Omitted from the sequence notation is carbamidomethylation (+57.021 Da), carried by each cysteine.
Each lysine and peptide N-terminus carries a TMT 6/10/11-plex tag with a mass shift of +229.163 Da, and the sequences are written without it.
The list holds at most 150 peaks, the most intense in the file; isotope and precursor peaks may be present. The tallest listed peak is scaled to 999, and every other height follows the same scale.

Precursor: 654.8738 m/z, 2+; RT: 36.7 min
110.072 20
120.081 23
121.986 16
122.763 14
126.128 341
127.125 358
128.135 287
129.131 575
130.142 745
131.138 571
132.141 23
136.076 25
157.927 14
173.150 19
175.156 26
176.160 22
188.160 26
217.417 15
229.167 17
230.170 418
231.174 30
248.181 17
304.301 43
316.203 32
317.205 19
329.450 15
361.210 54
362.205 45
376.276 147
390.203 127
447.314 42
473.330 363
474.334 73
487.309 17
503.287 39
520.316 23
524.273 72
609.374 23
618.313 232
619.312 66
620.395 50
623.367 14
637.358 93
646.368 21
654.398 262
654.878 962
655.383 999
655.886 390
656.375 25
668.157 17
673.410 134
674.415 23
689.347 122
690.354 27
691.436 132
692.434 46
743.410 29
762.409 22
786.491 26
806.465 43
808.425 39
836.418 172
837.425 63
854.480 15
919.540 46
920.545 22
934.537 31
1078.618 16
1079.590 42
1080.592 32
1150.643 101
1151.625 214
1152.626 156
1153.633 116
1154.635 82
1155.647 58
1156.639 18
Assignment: CLDAFPK (0.99)
Modifications: only the fixed ones | Calculated mass: 1307.7313 Da | Mass error: +1.3 ppm | Matched intensity: 78% | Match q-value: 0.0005 | From protein: Glutathione S-transferase class-mu 26 kDa isozyme (P08515) | Protein positions: 169-175
Marked peaks:
ion	m/z
imm. F	120.081
reporter ion	126.128
reporter ion	127.125
reporter ion	128.135
reporter ion	129.131
reporter ion	130.142
reporter ion	131.138
reporter ion M+1	132.141
whole tag	230.170
whole tag M+1	231.174
a1	362.205
y1	376.276
b1	390.203
y2	473.330
y2 M+1	474.334
b2	503.287
b3	618.313
b3 M+1	619.312
y3	620.395
prec-NH3++	646.368
prec++	654.878
prec++ M+1	655.383
prec++ M+2	655.886
b4	689.347
b4 M+1	690.354
y4	691.436
y4 M+1	692.434
y5	806.465
a5	808.425
b5	836.418
b5 M+1	837.425
y6	919.540
y6 M+1	920.545

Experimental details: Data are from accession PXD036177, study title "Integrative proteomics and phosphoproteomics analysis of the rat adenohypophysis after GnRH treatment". The sample was prepared from Rattus norvegicus. Sample details: material: adenohypophysis; multiplexed conditions: negative control and GnRH (gonadorelin) treated. Protein digestion was performed with trypsin. Fragmentation was carried out by HCD, with Q Exactive HF as the instrument.